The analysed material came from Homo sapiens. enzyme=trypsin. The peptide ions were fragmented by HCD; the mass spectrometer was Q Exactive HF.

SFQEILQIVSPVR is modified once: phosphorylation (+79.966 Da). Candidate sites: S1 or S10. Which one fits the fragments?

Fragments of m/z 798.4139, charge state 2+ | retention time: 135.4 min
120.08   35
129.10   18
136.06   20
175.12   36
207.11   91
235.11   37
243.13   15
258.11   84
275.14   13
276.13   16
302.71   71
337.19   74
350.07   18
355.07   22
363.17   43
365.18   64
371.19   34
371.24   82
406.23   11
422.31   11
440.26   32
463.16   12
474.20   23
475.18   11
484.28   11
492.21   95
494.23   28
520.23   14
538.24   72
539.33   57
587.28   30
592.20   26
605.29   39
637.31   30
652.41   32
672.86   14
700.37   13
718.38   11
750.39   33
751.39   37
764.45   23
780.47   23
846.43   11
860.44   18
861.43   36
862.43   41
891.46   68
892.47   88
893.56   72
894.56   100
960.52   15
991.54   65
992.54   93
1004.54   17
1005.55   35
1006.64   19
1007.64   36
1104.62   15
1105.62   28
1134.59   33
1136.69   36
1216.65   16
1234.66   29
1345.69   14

The position is S10, as in SFQEILQIVS(ph)PVR. Ion evidence (b4 at 492.21, y4 at 538.24 and y8 at 991.54) fits S10, not S1.

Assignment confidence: confident, 99%
Peak identities:
m/z 175.12: y1
m/z 371.24: y3
m/z 538.24: y4
m/z 637.31: y5
m/z 750.39: y6
m/z 991.54: y8
m/z 1104.62: y9
m/z 235.11: b2
m/z 363.17: b3
m/z 492.21: b4
m/z 605.29: b5
m/z 718.38: b6
m/z 846.43: b7
m/z 440.26: y4-H3PO4
m/z 520.23: y4-H2O
m/z 539.33: y5-H3PO4
m/z 652.41: y6-H3PO4
m/z 780.47: y7-H3PO4
m/z 860.44: y7-H2O
m/z 861.43: y7-NH3
m/z 893.56: y8-H3PO4
m/z 1006.64: y9-H3PO4
m/z 474.20: b4-H2O
m/z 475.18: b4-NH3
m/z 587.28: b5-H2O
m/z 700.37: b6-H2O
m/z 207.11: a2
m/z 243.13: int EI
m/z 258.11: int QE
m/z 276.13: int FQ
m/z 371.19: int QEI
m/z 484.28: int QEIL
m/z 120.08: immonium F